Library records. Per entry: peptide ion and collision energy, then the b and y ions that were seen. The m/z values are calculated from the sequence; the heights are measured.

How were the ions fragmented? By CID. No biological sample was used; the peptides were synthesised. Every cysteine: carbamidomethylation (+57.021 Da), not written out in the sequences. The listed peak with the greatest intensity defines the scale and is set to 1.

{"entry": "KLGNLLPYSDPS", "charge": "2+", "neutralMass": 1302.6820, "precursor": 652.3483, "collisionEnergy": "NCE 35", "mz_values": [203.103, 318.130, 368.739, 405.162, 413.251, 493.787, 526.335, 551.301, 568.225, 599.827, 639.419, 665.278, 736.472, 778.362, 891.446, 899.535, 986.567, 1005.489, 1062.510, 1101.594], "intensity_values": [0.14, 0.06, 0.02, 0.03, 0.01, 0.02, 0.13, 0.05, 0.04, 0.40, 1.00, 0.91, 0.03, 0.13, 0.02, 0.12, 0.16, 0.02, 0.01, 0.69], "assignment": ["y2", "y3", "b7++", "y4", "b4", "b9++", "b5", "b10++", "y5", "b11++", "b6", "y6", "b7", "y7", "y8", "b8", "b9", "y9", "y10", "b10"]}

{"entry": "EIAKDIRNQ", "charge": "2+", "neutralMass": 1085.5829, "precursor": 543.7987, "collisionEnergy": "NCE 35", "mz_values": [243.134, 261.119, 279.150, 314.171, 387.217, 413.743, 417.220, 422.735, 442.266, 470.764, 479.277, 530.305, 557.293, 645.331, 670.377, 773.426, 826.478, 844.464, 940.521], "intensity_values": [0.08, 0.03, 0.02, 0.03, 0.22, 0.16, 0.23, 0.95, 0.07, 0.33, 0.45, 1.00, 0.30, 0.80, 0.07, 0.20, 0.03, 0.33, 0.03], "assignment": ["b2", "y2", "b5++", "b3", "y6++", "b7++", "y3", "y7++", "b4", "b8++", "y8++", "y4", "b5", "y5", "b6", "y6", "b7", "y7", "b8"]}

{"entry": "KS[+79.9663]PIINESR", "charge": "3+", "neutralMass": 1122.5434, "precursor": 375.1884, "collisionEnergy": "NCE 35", "mz_values": [175.119, 196.100, 253.622, 262.151, 296.101, 310.164, 366.206, 367.186, 391.194, 393.153, 414.732, 431.707, 498.232, 505.237, 506.237, 618.321, 619.321, 733.364], "intensity_values": [0.09, 0.01, 0.74, 0.20, 0.54, 0.81, 0.23, 0.31, 0.29, 0.02, 0.01, 0.18, 0.03, 0.90, 1.00, 0.02, 0.22, 0.03], "assignment": ["y1", "y3++", "b4++", "y2", "b2", "b5++", "y6++", "b6++", "y3", "b3", "y7++", "b7++", "y8++", "y4", "b4", "y5", "b5", "b6"]}

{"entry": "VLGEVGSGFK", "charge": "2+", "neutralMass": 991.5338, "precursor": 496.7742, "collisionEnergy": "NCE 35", "mz_values": [213.160, 270.181, 351.203, 399.224, 438.235, 447.240, 594.325, 723.367, 780.389, 846.436, 893.473], "intensity_values": [0.24, 0.02, 0.02, 0.08, 0.04, 0.08, 0.14, 0.03, 1.00, 0.02, 0.05], "assignment": ["b2", "b3", "y3", "b4", "y4", "y9++", "y6", "y7", "y8", "b9", "y9"]}

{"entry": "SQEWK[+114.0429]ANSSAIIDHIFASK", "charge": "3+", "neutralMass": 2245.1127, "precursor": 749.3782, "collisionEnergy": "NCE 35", "mz_values": [216.098, 226.629, 234.145, 283.171, 305.182, 345.140, 351.700, 387.182, 409.214, 422.701, 452.250, 465.756, 479.723, 522.298, 523.239, 531.220, 557.816, 565.334, 566.755, 601.332, 602.273, 644.848, 658.815, 701.870, 702.393, 715.357, 737.388, 773.358, 817.420, 841.400, 844.395, 858.457, 897.942, 930.504, 951.497, 958.438, 971.476, 1006.995, 1016.018, 1043.588, 1045.470, 1050.511, 1114.625, 1132.502, 1201.658, 1203.539, 1288.690, 1316.623, 1402.733, 1473.770], "intensity_values": [0.05, 0.05, 0.03, 0.02, 0.04, 0.17, 0.07, 0.04, 0.08, 0.05, 0.17, 0.14, 0.07, 0.17, 0.07, 0.16, 0.17, 0.10, 0.06, 0.12, 0.19, 0.25, 0.18, 0.23, 0.37, 0.21, 1.00, 0.23, 0.45, 0.12, 0.21, 0.76, 0.13, 0.59, 0.59, 0.15, 0.11, 0.42, 0.75, 0.22, 0.06, 0.16, 0.12, 0.03, 0.05, 0.08, 0.04, 0.04, 0.02, 0.02], "assignment": ["b2", "y4++", "y2", "y5++", "y3", "b3", "y6++", "b5++", "y7++", "b6++", "y4", "y8++", "b7++", "y9++", "b8++", "b4", "y10++", "y5", "b9++", "y11++", "b10++", "y12++", "b11++", "y13++", "y6", "b12++", "y14++", "b5", "y7", "b14++", "b6", "y15++", "b15++", "y8", "y16++", "b7", "b16++", "b17++", "y17++", "y9", "b8", "b18++", "y10", "b9", "y11", "b10", "y12", "b11", "y13", "y14"]}

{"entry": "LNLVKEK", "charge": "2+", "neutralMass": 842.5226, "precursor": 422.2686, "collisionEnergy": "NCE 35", "mz_values": [147.113, 228.134, 276.155, 308.705, 341.218, 349.216, 365.727, 404.250, 440.287, 503.319, 568.382, 616.403, 697.424, 730.446], "intensity_values": [0.10, 0.70, 0.09, 0.04, 0.26, 0.02, 0.36, 0.32, 0.06, 0.61, 0.13, 1.00, 0.16, 0.26], "assignment": ["y1", "b2", "y2", "y5++", "b3", "b6++", "y6++", "y3", "b4", "y4", "b5", "y5", "b6", "y6"]}

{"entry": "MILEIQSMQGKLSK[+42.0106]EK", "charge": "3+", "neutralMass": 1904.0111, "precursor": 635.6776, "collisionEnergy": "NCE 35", "mz_values": [245.132, 358.216, 416.250, 480.280, 487.258, 545.800, 589.316, 600.343, 653.345, 709.887, 774.472, 831.493, 887.493], "intensity_values": [0.06, 0.02, 0.02, 0.01, 0.03, 0.01, 0.04, 0.03, 0.07, 0.14, 0.19, 1.00, 0.10], "assignment": ["b2", "b3", "y7++", "y8++", "b4", "y9++", "y10++", "b5", "y11++", "y12++", "y6", "y7", "y15++"]}

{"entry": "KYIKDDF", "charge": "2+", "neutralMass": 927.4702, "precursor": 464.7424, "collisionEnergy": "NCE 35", "mz_values": [166.086, 262.621, 281.113, 292.166, 324.689, 382.203, 396.140, 400.695, 405.250, 524.235, 533.345, 637.319, 648.372, 763.398, 800.383], "intensity_values": [0.11, 0.04, 0.09, 0.07, 0.01, 0.58, 0.02, 0.02, 0.11, 0.18, 0.07, 0.53, 0.05, 0.13, 1.00], "assignment": ["y1", "y4++", "y2", "b2", "b5++", "b6++", "y3", "y6++", "b3", "y4", "b4", "y5", "b5", "b6", "y6"]}

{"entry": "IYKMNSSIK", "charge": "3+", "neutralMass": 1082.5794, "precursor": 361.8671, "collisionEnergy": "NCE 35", "mz_values": [147.113, 277.155, 340.176, 347.229, 404.223, 412.702, 434.261, 469.244, 485.755, 548.304, 679.344], "intensity_values": [0.01, 0.02, 0.03, 0.04, 0.21, 0.01, 0.02, 0.01, 1.00, 0.01, 0.04], "assignment": ["y1", "b2", "y6++", "y3", "y7++", "b7++", "y4", "b8++", "y8++", "y5", "y6"]}

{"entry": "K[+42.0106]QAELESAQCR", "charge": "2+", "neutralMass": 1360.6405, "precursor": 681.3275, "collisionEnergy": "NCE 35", "mz_values": [299.171, 335.150, 370.208, 371.193, 463.208, 499.251, 534.245, 594.272, 596.275, 612.335, 621.277, 741.378, 750.320, 828.410, 863.404, 899.447, 992.447, 1027.505, 1063.484, 1187.536, 1191.542], "intensity_values": [0.35, 0.13, 0.17, 0.03, 0.20, 0.18, 0.18, 0.04, 0.02, 0.15, 0.59, 0.17, 0.56, 0.05, 0.50, 0.09, 0.37, 0.08, 1.00, 0.03, 0.04], "assignment": ["b2", "y2", "b3", "b6++", "y3", "b4", "y4", "b10++", "y10++", "b5", "y5", "b6", "y6", "b7", "y7", "b8", "y8", "b9", "y9", "b10", "y10"]}

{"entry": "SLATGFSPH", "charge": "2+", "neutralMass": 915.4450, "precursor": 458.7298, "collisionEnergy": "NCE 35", "mz_values": [156.077, 201.123, 253.130, 272.160, 323.153, 340.162, 358.672, 373.208, 415.214, 430.230, 487.230, 544.251, 577.298, 645.299, 664.330, 716.336], "intensity_values": [0.03, 0.44, 0.03, 0.20, 0.01, 0.19, 0.15, 0.31, 0.02, 0.13, 0.19, 0.47, 0.12, 0.48, 0.02, 1.00], "assignment": ["y1", "b2", "y2", "b3", "y6++", "y3", "y7++", "b4", "y8++", "b5", "y4", "y5", "b6", "y6", "b7", "y7"]}